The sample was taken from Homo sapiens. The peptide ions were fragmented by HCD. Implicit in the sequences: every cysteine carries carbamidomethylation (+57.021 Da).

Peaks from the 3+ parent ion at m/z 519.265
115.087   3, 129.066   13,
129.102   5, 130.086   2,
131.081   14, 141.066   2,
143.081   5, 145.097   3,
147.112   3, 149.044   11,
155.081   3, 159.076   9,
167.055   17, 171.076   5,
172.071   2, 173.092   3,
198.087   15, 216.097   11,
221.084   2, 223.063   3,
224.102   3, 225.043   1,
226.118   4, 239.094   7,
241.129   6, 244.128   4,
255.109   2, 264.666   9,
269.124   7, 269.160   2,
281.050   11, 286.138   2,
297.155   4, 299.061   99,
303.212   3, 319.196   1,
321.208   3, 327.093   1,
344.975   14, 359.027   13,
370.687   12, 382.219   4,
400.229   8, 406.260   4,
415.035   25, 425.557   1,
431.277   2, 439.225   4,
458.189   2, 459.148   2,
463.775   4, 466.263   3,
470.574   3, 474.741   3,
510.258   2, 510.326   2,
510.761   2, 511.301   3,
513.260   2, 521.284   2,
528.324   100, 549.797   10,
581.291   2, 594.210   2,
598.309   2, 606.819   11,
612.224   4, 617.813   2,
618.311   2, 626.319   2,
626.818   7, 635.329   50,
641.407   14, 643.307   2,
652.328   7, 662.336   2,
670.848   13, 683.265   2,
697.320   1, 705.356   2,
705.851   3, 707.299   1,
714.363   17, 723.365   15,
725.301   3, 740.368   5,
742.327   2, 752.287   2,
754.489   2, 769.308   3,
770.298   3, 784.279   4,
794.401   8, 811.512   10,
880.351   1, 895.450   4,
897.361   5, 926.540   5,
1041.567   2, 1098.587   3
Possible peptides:
- GASAGNGDDGLIPQRK - 0.99
Mods: none
Monoisotopic mass: 1554.7750 Da
Matched intensity: 51%
Stretches of unproven order: G1-A2, P13-Q14
Peak annotations: 147.11 y1+, 303.21 y2+, 528.32 y4+, 264.67 y4++, 641.41 y5+, 321.21 y5++, 754.49 y6+, 811.51 y7+, 406.26 y7++, 926.54 y8+, 463.78 y8++, 1041.57 y9+, 521.28 y9++, 1098.59 y10+, 549.80 y10++, 606.82 y11++, 635.33 y12++, 670.85 y13++, 714.36 y14++, 129.07 b2+, 216.10 b3+, 129.10 y1-H2O+, 130.09 y1-NH3+, 511.30 y4-NH3+, 598.31 y11-NH3++, 626.32 y12-H2O++, 626.82 y12-NH3++, 662.34 y13-NH3++, 705.85 y14-NH3++, 198.09 b3-H2O+, 269.12 b4-H2O+, 784.28 b10-H2O+, 897.36 b11-H2O+, 513.26 parent-H2O+++, 131.08 int AS-CO, 141.07 int AS-H2O, 159.08 int AS, 172.07 int GN, 226.12 int PQ, 286.14 int DGL, 382.22 int PQR